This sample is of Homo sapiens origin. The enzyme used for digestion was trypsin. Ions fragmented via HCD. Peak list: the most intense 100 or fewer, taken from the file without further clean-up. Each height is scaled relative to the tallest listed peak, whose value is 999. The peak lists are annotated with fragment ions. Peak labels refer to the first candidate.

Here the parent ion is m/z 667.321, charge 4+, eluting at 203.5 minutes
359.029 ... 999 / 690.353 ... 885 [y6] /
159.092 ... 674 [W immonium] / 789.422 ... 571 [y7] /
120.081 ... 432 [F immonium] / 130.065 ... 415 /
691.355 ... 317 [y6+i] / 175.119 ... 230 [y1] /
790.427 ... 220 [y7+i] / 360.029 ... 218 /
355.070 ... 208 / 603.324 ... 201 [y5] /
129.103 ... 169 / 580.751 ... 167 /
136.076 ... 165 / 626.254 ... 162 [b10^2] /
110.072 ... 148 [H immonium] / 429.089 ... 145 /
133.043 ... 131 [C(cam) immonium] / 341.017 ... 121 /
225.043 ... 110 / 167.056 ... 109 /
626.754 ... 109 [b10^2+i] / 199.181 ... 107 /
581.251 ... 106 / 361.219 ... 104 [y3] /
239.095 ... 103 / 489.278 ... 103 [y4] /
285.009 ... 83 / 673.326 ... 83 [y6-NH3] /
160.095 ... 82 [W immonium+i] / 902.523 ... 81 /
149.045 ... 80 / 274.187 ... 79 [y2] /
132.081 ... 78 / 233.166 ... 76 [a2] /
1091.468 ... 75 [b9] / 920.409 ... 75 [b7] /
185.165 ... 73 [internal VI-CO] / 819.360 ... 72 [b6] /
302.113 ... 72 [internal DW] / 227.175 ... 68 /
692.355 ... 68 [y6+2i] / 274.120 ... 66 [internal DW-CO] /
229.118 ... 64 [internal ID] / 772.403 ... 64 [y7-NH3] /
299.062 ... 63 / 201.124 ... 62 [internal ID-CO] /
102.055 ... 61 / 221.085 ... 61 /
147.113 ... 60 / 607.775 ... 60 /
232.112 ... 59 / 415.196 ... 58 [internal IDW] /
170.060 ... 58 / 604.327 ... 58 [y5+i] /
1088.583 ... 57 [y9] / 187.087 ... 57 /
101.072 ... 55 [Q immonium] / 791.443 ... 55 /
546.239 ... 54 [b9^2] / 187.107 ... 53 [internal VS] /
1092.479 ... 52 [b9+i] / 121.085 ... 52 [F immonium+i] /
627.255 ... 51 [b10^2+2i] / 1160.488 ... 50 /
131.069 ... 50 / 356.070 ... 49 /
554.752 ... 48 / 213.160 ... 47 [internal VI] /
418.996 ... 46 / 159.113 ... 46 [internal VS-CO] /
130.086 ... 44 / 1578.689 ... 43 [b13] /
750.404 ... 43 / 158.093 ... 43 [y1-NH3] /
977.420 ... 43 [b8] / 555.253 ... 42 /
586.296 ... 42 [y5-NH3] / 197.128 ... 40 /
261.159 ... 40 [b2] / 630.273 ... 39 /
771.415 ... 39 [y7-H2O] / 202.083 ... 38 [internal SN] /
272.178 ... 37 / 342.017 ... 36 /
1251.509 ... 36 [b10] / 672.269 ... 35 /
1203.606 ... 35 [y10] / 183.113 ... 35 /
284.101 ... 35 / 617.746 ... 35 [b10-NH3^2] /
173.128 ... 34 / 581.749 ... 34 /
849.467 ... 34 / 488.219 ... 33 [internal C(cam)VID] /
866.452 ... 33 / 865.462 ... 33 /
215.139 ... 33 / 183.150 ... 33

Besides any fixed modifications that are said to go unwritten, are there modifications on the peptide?
Affirmative: carbamidomethylation on C5 and carbamidomethylation on C10.

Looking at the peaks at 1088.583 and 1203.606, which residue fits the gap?
The peaks are 115.023 apart, matching aspartate (D) with residue mass 115.027.

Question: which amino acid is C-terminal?
Arginine, written R.

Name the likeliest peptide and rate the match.
IFNHC(cam)FTGNC(cam)VIDWLVSNQSVR
Match confidence: almost certain, 99%

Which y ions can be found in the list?
y1, y2, y3, y4, y5, y6, y7, y9 and y10.

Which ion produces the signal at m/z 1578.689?
m/z 1578.689 is labelled b13, which refers to the first 13 residues (IFNHCFTGNCVID), charge 1+.

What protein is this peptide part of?
Pleckstrin (PLEK, P08567), residues 151 to 172.

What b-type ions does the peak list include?
b2, b6, b7, b8, b9, b10 and b13.